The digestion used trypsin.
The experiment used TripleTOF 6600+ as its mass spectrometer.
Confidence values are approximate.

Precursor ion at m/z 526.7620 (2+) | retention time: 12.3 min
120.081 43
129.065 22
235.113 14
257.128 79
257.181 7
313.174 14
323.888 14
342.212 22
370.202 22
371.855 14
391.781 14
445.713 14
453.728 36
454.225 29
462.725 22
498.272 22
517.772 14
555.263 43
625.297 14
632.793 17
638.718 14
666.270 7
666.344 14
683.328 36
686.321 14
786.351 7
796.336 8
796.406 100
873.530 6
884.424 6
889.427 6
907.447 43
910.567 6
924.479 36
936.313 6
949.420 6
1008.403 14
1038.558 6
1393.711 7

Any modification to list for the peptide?
Yes. Reportable: carbamidomethylation on C7.

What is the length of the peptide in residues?
9 residues long.

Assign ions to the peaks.
796.406 (y(6)+), 257.128 (b(3)+), 120.081 (imm F), 555.263 (y(4)+), 907.447 (y(7)-NH3+), 683.328 (y(5)+), 453.728 (y(7)-H2O++), 924.479 (y(7)+), 454.225 (y(7)-NH3++), 370.202 (b(4)+), 129.065 (b(2)+), 462.725 (y(7)++), 498.272 (b(5)+)

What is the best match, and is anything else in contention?
GAQLQTC[Carbamidomethyl]FK
Estimated confidence: strong, 90%

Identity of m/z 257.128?
The ion b(3)+ gives the peak at m/z 257.128; it corresponds to the first 3 residues (GAQ), charge 1+.

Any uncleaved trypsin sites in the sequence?
It has none.

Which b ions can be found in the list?
b2, b3, b4 and b5.